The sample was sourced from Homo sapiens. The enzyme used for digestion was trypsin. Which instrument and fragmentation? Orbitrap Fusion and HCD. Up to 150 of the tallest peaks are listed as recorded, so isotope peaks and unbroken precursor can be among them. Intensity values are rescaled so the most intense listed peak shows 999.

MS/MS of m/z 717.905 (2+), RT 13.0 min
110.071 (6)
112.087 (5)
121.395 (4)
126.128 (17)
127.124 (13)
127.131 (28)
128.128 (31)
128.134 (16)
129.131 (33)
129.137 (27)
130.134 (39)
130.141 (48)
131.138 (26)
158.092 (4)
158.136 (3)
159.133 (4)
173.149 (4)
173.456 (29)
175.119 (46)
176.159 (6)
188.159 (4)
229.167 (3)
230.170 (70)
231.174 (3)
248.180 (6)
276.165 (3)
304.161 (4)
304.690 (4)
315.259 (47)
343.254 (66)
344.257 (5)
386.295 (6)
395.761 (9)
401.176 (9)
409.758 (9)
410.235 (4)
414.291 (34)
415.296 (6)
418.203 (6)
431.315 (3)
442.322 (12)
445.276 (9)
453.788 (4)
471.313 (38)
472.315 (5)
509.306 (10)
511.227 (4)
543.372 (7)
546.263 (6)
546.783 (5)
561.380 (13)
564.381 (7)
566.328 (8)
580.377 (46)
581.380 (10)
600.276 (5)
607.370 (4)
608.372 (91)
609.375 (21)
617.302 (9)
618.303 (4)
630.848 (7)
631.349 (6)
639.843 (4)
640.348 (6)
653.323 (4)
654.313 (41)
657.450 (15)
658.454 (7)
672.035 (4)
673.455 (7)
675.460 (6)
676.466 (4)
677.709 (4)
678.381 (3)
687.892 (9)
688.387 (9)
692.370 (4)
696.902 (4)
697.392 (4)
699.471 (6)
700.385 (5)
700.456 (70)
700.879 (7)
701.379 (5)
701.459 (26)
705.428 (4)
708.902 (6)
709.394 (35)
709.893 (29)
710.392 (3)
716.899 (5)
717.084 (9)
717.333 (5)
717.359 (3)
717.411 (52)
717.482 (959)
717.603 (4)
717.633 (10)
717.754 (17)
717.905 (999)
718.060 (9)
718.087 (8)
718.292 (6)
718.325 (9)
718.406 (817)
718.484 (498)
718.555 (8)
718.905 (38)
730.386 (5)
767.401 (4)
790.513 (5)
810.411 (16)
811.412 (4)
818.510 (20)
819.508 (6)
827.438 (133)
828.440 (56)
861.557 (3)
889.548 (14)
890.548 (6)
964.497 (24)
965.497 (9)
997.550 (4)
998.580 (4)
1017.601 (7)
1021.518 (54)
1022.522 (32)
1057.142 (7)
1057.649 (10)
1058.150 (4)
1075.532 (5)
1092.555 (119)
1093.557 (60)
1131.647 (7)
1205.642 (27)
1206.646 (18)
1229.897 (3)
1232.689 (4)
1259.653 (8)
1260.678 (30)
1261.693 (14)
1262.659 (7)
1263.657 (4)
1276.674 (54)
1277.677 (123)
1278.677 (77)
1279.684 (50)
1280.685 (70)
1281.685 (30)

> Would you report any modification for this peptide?
Yes, this peptide carries a TMT 6/10/11-plex tag on the N-terminus.

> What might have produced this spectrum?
{"[TMT6plex]-IAGHPLAQNER": "99%"}

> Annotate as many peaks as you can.
imm H: 110.071
imm R-NH3: 112.087
reporter: 126.128
reporter: 127.124
reporter: 127.131
reporter: 128.128
reporter: 128.134
reporter: 129.131
reporter: 129.137
reporter: 130.134
reporter: 130.141
reporter: 131.138
y1-NH3: 158.092
y1: 175.119
tag ion: 230.170
tag ion M+1: 231.174
y2: 304.161
a1: 315.259
b1: 343.254
b1 M+1: 344.257
a2: 386.295
y3-NH3: 401.176
b6 2+: 409.758
b2: 414.291
b2 M+1: 415.296
y3: 418.203
b7 2+: 445.276
b3: 471.313
b3 M+1: 472.315
b8 2+: 509.306
y4: 546.263
y10 2+: 546.783
b9 2+: 566.328
a4: 580.377
a4 M+1: 581.380
y5-NH3: 600.276
b4: 608.372
b4 M+1: 609.375
y5: 617.302
y5 M+1: 618.303
b10 2+: 630.848
b10 2+ M+1: 631.349
int. PLAQNE: 653.323
b5: 705.428
prec-H2O 2+: 708.902
prec-NH3 2+: 709.394
prec-NH3 2+ M+1: 709.893
prec-NH3 2+ M+2: 710.392
prec 2+: 717.905
y6: 730.386
a6: 790.513
y7-NH3: 810.411
y7-NH3 M+1: 811.412
b6: 818.510
b6 M+1: 819.508
y7: 827.438
y7 M+1: 828.440
b7: 889.548
b7 M+1: 890.548
y8: 964.497
y8 M+1: 965.497
b8: 1017.601
y9: 1021.518
y9 M+1: 1022.522
y10-NH3: 1075.532
y10: 1092.555
y10 M+1: 1093.557
b9: 1131.647